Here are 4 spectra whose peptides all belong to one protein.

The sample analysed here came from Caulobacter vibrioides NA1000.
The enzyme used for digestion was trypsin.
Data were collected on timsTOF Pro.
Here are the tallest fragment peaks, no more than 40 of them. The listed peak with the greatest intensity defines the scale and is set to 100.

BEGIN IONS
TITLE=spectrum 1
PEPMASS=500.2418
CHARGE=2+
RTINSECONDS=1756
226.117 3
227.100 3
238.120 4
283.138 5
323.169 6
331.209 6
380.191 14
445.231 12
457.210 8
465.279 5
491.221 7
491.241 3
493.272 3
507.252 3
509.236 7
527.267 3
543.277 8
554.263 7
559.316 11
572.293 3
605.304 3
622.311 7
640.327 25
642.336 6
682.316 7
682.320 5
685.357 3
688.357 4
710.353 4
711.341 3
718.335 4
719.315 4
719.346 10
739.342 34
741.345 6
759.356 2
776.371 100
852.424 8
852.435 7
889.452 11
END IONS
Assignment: MVEPPQGLE
Reliability: 99%
Peak annotations: internal PQG at 283.138, internal PPQ at 323.169, internal PPQG at 380.191, b4 at 457.210, precursor-H2O^2 at 491.241, internal PPQGL at 493.272, y5 at 543.277, b5 at 554.263, y6-H2O at 622.311, y6 at 640.327, b6 at 682.320, b7 at 739.342, b8 at 852.424

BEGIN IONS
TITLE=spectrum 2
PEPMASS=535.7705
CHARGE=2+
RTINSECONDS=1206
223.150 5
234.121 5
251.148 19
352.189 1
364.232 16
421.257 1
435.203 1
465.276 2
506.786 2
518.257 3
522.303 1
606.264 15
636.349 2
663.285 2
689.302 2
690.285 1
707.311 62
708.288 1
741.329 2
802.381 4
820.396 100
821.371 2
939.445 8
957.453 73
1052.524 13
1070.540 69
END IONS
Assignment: IHLTGNMER
Reliability: 99%
Peak annotations: b2 at 251.148, b3 at 364.232, y3 at 435.203, b4 at 465.276, b5 at 522.303, y5 at 606.264, b6 at 636.349, y6-H2O at 689.302, y6-NH3 at 690.285, y6 at 707.311, y7-H2O at 802.381, y7 at 820.396, y8-H2O at 939.445, y8 at 957.453, precursor at 1070.540

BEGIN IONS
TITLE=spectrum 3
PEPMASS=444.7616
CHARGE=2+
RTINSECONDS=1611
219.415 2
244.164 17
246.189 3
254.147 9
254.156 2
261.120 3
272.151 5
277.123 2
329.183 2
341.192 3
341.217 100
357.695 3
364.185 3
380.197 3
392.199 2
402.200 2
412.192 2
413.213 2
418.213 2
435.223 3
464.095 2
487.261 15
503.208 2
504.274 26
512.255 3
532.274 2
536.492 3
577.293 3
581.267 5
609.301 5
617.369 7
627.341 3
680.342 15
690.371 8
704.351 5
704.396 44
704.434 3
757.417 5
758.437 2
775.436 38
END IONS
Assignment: LASLYPPK
Reliability: 99%
Peak annotations: y2 at 244.164, b3-H2O at 254.147, internal YP at 261.120, y3 at 341.217, internal SLY at 364.185, internal ASLY at 435.223, y4-NH3 at 487.261, y4 at 504.274, y5 at 617.369, b6-H2O at 627.341, y6 at 704.396, y7-H2O at 757.417, y7 at 775.436

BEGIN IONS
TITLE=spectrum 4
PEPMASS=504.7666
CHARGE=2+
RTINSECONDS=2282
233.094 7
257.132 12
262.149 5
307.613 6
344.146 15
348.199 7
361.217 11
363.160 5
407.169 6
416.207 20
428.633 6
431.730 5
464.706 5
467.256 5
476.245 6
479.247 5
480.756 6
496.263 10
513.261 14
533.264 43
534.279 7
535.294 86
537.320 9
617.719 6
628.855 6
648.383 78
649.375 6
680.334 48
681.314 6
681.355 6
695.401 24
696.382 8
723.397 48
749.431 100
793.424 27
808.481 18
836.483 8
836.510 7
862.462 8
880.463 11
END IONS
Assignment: GAMTIFNVR
Reliability: 99%
Peak annotations: internal MT at 233.094, y7-H2O^2 at 431.730, y8-H2O^2 at 467.256, precursor-NH3^2 at 496.263, y4 at 535.294, y5 at 648.383, y6 at 749.431, y7-H2O at 862.462, y7 at 880.463

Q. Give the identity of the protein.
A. Multicopper oxidase PcoA (CCNA_01015, A0A0H3C598).

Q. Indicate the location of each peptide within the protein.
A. GAMTIFNVR (269-277), MVEPPQGLE (406-414), LASLYPPK (426-433), IHLTGNMER (444-452).

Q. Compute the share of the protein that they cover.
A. The peptides cover 35 of the 561 residues, i.e. 6%.